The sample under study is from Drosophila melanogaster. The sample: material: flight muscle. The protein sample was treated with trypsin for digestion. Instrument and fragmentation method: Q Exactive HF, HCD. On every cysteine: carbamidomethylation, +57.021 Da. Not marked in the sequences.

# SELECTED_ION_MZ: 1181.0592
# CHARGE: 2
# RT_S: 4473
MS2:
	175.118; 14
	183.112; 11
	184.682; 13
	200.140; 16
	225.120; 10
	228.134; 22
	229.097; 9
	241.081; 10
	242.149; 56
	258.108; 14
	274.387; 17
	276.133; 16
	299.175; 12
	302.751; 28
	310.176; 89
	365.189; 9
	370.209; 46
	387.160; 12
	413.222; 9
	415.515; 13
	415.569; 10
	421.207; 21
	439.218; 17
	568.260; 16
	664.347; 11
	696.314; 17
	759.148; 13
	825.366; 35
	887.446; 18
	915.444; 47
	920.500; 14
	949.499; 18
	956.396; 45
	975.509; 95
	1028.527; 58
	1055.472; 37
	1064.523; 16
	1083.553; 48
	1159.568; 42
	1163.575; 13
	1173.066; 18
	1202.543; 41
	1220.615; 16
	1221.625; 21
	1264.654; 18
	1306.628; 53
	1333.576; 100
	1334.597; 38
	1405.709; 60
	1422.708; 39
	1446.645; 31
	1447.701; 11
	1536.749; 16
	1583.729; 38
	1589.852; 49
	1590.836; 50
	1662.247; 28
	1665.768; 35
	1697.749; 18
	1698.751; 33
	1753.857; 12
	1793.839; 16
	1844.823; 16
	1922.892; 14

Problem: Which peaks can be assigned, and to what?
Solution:
ion	m/z
b2-NH3	225.120
b2	242.149
internal EQ	258.108
internal QF	276.133
y2	310.176
b3	370.209
y3-H2O	421.207
y3	439.218
y4	568.260
b5	664.347
y5	696.314
y6	825.366
a7	887.446
b7	915.444
y7	956.396
b8	1028.527
y8	1055.472
b9	1159.568
y9	1202.543
b10	1306.628
y10	1333.576
b11	1405.709
y11	1446.645
b12	1536.749
y12	1583.729
b13	1665.768
y13	1697.749
y13 isotope	1698.751
b14	1793.839
y14	1844.823
b15	1922.892

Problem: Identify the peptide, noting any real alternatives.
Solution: LQQFFNHIMFVMEQEEYK
Reliability: firm, 99%
Could also be: n/a

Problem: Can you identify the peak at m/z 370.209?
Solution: m/z 370.209 corresponds to b3, i.e. the first 3 residues (LQQ), charge 1+.

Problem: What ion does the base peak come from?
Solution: m/z 1333.576 is identified as y10, representing the last 10 residues (MFVMEQEEYK), charge 1+.

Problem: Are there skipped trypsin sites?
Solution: Count: 0.